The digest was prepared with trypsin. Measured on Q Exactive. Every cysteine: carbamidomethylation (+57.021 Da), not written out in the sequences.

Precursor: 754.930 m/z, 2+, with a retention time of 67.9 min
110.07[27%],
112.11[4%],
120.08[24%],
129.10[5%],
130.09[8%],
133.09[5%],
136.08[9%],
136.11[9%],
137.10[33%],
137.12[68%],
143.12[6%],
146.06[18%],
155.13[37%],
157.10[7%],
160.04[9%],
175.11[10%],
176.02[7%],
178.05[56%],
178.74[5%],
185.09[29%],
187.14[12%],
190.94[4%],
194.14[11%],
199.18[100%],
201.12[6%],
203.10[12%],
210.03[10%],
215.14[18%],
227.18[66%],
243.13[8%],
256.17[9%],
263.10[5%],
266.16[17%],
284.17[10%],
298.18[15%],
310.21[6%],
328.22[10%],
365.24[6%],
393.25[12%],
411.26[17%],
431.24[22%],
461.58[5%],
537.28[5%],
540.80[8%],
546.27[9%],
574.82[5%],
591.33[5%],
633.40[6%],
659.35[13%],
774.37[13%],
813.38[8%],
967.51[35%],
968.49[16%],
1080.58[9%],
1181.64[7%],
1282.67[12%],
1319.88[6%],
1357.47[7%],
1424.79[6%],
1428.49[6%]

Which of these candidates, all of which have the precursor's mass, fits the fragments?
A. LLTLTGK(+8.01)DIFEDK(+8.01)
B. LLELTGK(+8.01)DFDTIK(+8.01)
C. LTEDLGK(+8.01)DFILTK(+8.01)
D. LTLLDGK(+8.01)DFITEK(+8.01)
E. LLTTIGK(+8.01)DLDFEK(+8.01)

Answer: E

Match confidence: 0.99
Ion assignments: 120.08 F immonium | 137.12 y_1-H2O | 155.13 y_1 | 175.11 internal TT-CO | 185.09 internal TT-H2O | 187.14 internal LT-CO | 194.14 internal GK(+8.01) | 199.18 a_2 | 203.10 internal TT | 215.14 internal LT | 227.18 b_2 | 263.10 internal DF | 266.16 y_2-H2O | 284.17 y_2 | 310.21 b_3-H2O | 328.22 b_3 | 411.26 b_4-H2O | 431.24 y_3 | 540.80 y_9^2+ | 546.27 y_4 | 591.33 y_10^2+ | 659.35 y_5 | 774.37 y_6 | 967.51 y_8 | 1080.58 y_9 | 1181.64 y_10